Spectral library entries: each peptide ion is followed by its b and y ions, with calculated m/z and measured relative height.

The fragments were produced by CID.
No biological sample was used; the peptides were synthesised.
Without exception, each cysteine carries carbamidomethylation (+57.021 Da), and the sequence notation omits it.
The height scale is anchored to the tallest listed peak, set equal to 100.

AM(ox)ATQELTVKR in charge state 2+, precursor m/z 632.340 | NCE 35
219.08 (int. 25) b2
303.21 (int. 25) y2
402.28 (int. 25) y3
487.79 (int. 25) y8++
503.33 (int. 62) y4
519.22 (int. 25) b5
523.30 (int. 100) y9++
596.82 (int. 38) y10++
616.41 (int. 62) y5
745.46 (int. 62) y6
873.52 (int. 62) y7
974.56 (int. 50) y8
1045.60 (int. 75) y9

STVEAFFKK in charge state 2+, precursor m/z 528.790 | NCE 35
189.09 (int. 10) b2
275.21 (int. 5) y2
288.16 (int. 4) b3
385.22 (int. 2) y6++
417.20 (int. 9) b4
422.28 (int. 16) y3
434.75 (int. 100) y7++
485.27 (int. 19) y8++
488.24 (int. 6) b5
569.34 (int. 25) y4
635.30 (int. 5) b6
640.38 (int. 57) y5
769.42 (int. 84) y6
782.37 (int. 6) b7
868.49 (int. 62) y7
910.47 (int. 3) b8

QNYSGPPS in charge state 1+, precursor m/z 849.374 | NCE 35
357.18 (int. 17) y4
406.17 (int. 100) b3
444.21 (int. 28) y5
493.20 (int. 22) b4
550.23 (int. 28) b5
607.27 (int. 83) y6

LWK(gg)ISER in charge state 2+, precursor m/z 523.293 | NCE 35
175.12 (int. 4) y1
300.17 (int. 26) b2
304.16 (int. 6) y2
328.20 (int. 1) b4++
373.71 (int. 13) y5++
391.19 (int. 31) y3
466.75 (int. 59) y6++
504.28 (int. 69) y4
542.31 (int. 39) b3
655.39 (int. 13) b4
742.42 (int. 4) b5
746.42 (int. 100) y5
871.47 (int. 4) b6
932.49 (int. 3) y6

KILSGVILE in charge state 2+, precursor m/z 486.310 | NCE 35
148.06 (int. 20) y1
242.19 (int. 3) b2
261.14 (int. 58) y2
355.27 (int. 24) b3
356.24 (int. 11) b7++
374.23 (int. 27) y3
412.78 (int. 44) b8++
442.30 (int. 10) b4
473.30 (int. 3) y4
499.32 (int. 3) b5
530.32 (int. 6) y5
598.39 (int. 44) b6
617.35 (int. 24) y6
711.48 (int. 100) b7
730.43 (int. 6) y7
824.56 (int. 90) b8

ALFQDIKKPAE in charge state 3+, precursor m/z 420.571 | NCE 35
185.13 (int. 6) b2
343.22 (int. 4) y6++
464.76 (int. 2) y8++
538.29 (int. 100) y9++
575.28 (int. 1) b5
594.83 (int. 2) y10++

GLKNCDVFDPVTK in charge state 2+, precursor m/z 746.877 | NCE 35
248.16 (int. 6) y2
299.21 (int. 4) b3
344.66 (int. 4) b6++
347.23 (int. 3) y3
353.69 (int. 2) y6++
394.19 (int. 4) b7++
403.23 (int. 9) y7++
413.25 (int. 33) b4
444.28 (int. 73) y4
460.74 (int. 28) y8++
467.73 (int. 7) b8++
525.24 (int. 3) b9++
559.31 (int. 21) y5
573.28 (int. 17) b5
597.78 (int. 10) y10++
623.30 (int. 5) b11++
661.82 (int. 100) y11++
673.82 (int. 16) b12++
688.31 (int. 21) b6
706.38 (int. 45) y6
718.37 (int. 71) y12++
787.38 (int. 20) b7
805.45 (int. 16) y7
920.47 (int. 19) y8
934.45 (int. 13) b8
1049.47 (int. 56) b9
1080.50 (int. 51) y9
1146.52 (int. 5) b10
1194.55 (int. 3) y10
1245.59 (int. 5) b11
1346.64 (int. 10) b12

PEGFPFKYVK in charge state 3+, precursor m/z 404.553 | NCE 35
147.11 (int. 22) y1
205.13 (int. 5) y3++
227.10 (int. 32) b2
246.18 (int. 8) y2
269.17 (int. 7) y4++
284.12 (int. 13) b3
391.23 (int. 100) y6++
409.24 (int. 22) y3
431.19 (int. 52) b4
464.77 (int. 8) y7++
483.74 (int. 34) b8++
493.28 (int. 81) y8++
528.25 (int. 31) b5
533.27 (int. 22) b9++
537.34 (int. 43) y4
557.80 (int. 89) y9++
675.31 (int. 20) b6
684.41 (int. 12) y5
781.46 (int. 29) y6
803.41 (int. 9) b7
966.47 (int. 2) b8

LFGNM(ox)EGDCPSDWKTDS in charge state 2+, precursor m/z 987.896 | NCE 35
432.22 (int. 3) b4
450.22 (int. 16) y4
579.26 (int. 3) b5
636.30 (int. 28) y5
708.30 (int. 4) b6
751.33 (int. 9) y6
765.32 (int. 2) b7
772.29 (int. 2) y13++
827.34 (int. 2) b14++
829.31 (int. 4) y14++
838.36 (int. 5) y7
857.82 (int. 26) y15++
877.86 (int. 6) b15++
880.35 (int. 24) b8
931.35 (int. 10) y16++
935.41 (int. 100) y8
1040.38 (int. 10) b9
1095.44 (int. 29) y9
1210.47 (int. 5) y10
1224.47 (int. 5) b11
1267.49 (int. 15) y11
1339.49 (int. 31) b12
1396.53 (int. 7) y12
1525.57 (int. 12) b13
1543.57 (int. 3) y13
1653.67 (int. 3) b14
1714.63 (int. 4) y15

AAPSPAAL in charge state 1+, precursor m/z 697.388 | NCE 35
240.13 (int. 2) b3
371.23 (int. 26) y4
424.22 (int. 7) b5
495.26 (int. 7) b6
555.31 (int. 100) y6
566.29 (int. 32) b7

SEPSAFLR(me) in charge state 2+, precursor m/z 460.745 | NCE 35
189.13 (int. 12) y1
217.08 (int. 13) b2
302.22 (int. 2) y2
304.18 (int. 1) y5++
314.13 (int. 31) b3
352.71 (int. 100) y6++
401.17 (int. 2) b4
417.23 (int. 2) y7++
449.29 (int. 47) y3
472.20 (int. 39) b5
704.41 (int. 30) y6
732.36 (int. 9) b7

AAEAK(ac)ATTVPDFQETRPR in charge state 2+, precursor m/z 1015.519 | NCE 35
343.16 (int. 2) b4
513.27 (int. 4) b5
529.32 (int. 11) y4
573.29 (int. 1) y9++
584.30 (int. 3) b6
658.36 (int. 1) y5
673.35 (int. 1) y11++
685.35 (int. 3) b7
723.87 (int. 2) y12++
751.36 (int. 3) b14++
759.39 (int. 4) y13++
786.42 (int. 6) y6
844.44 (int. 3) y14++
879.96 (int. 43) y15++
885.47 (int. 4) b9
933.49 (int. 100) y7
944.48 (int. 2) y16++
980.00 (int. 5) y17++
1097.55 (int. 2) b11
1145.57 (int. 25) y9
1244.64 (int. 7) y10
1345.69 (int. 2) y11
1446.73 (int. 3) y12
1501.72 (int. 3) b14
1517.77 (int. 3) y13
1758.91 (int. 4) y15
1855.92 (int. 1) b17

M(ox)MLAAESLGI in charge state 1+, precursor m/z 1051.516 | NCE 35
392.17 (int. 2) b3
463.20 (int. 4) b4
534.24 (int. 8) b5
589.32 (int. 6) y6
660.36 (int. 3) y7
663.28 (int. 22) b6
750.32 (int. 18) b7
773.44 (int. 12) y8
863.40 (int. 100) b8
904.48 (int. 4) y9
920.42 (int. 46) b9